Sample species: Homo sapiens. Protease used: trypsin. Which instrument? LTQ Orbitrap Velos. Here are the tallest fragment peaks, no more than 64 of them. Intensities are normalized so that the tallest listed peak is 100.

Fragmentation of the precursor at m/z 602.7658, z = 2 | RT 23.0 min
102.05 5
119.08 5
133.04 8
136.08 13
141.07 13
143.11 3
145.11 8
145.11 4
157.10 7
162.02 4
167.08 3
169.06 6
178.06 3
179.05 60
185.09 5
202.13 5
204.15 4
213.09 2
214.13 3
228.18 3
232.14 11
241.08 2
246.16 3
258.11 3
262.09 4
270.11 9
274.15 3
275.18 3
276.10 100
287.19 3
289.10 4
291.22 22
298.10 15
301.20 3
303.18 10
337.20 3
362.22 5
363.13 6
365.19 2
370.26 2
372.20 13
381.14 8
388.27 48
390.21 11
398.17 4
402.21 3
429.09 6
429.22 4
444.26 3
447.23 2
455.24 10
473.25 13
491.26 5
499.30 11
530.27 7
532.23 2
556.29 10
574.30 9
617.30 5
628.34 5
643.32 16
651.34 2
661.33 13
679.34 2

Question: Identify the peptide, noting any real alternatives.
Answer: [iTRAQ4plex]-SASTTSYSPC[Carbamidomethyl] (confidence 0.99)

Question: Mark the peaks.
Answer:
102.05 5 n/a
119.08 5 n/a
133.04 8 imm(C(cam))
136.08 13 imm(Y)
141.07 13 n/a
143.11 3 n/a
145.11 8 n/a
145.11 4 n/a
157.10 7 int SP-CO
162.02 4 n/a
167.08 3 int SP-H2O
169.06 6 n/a
178.06 3 n/a
179.05 60 y1
185.09 5 int SP
202.13 5 n/a
204.15 4 a1
213.09 2 n/a
214.13 3 n/a
228.18 3 n/a
232.14 11 b1
241.08 2 n/a
246.16 3 n/a
258.11 3 n/a
262.09 4 n/a
270.11 9 n/a
274.15 3 n/a
275.18 3 a2
276.10 100 y2
287.19 3 n/a
289.10 4 n/a
291.22 22 n/a
298.10 15 n/a
301.20 3 n/a
303.18 10 b2
337.20 3 n/a
362.22 5 a3
363.13 6 y3
365.19 2 n/a
370.26 2 n/a
372.20 13 b3-H2O
381.14 8 n/a
388.27 48 n/a
390.21 11 b3
398.17 4 n/a
402.21 3 n/a
429.09 6 n/a
429.22 4 n/a
444.26 3 n/a
447.23 2 n/a
455.24 10 n/a
473.25 13 b4-H2O
491.26 5 b4
499.30 11 n/a
530.27 7 n/a
532.23 2 n/a
556.29 10 n/a
574.30 9 b5-H2O
617.30 5 n/a
628.34 5 n/a
643.32 16 n/a
651.34 2 a6
661.33 13 b6-H2O
679.34 2 b6

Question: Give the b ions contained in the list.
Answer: b1, b2, b3, b4 and b6.

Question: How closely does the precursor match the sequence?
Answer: Using the theoretical m/z of 602.7673, one obtains an error of -2.4 ppm.

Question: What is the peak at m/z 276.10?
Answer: Assignment for m/z 276.10: y2, i.e. the last 2 residues (PC), charge 1+.